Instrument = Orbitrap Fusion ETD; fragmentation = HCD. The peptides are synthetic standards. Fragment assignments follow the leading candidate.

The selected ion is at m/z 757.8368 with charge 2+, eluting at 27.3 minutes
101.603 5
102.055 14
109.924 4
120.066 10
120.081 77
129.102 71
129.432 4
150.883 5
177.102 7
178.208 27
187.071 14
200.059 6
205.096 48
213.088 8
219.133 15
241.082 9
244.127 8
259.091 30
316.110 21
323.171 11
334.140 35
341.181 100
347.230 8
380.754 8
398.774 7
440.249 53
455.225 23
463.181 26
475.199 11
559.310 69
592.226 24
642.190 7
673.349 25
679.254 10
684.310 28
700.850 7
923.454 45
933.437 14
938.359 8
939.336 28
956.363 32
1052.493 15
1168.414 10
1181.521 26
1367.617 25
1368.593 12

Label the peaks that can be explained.
ion	m/z
int. PDK	341.181
Imm-F	120.081
y5+	559.310
int. PDKV	440.249
b2+	205.096
y8+	923.454
b3+	334.140
b8+	956.363
int. EE	259.091
y12++	684.310
b8-NH3+	939.336
b4+	463.181
y10+	1181.521
y6+	673.349
y12+	1367.617
b5+	592.226
int. NPDK	455.225
y2+	219.133
y9+	1052.493
int. GE	187.071
y1-H2O+	102.055
y1+	120.066
b6+	679.254
int. EE-H2O	241.082
int. DK	244.127
b8-H2O+	938.359
int. PD	213.088
y3+	347.230
a2+	177.102

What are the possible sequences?
- FGEEESYNPDKVT (almost certain, 99%)

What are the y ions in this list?
y1, y2, y3, y5, y6, y8, y9, y10 and y12.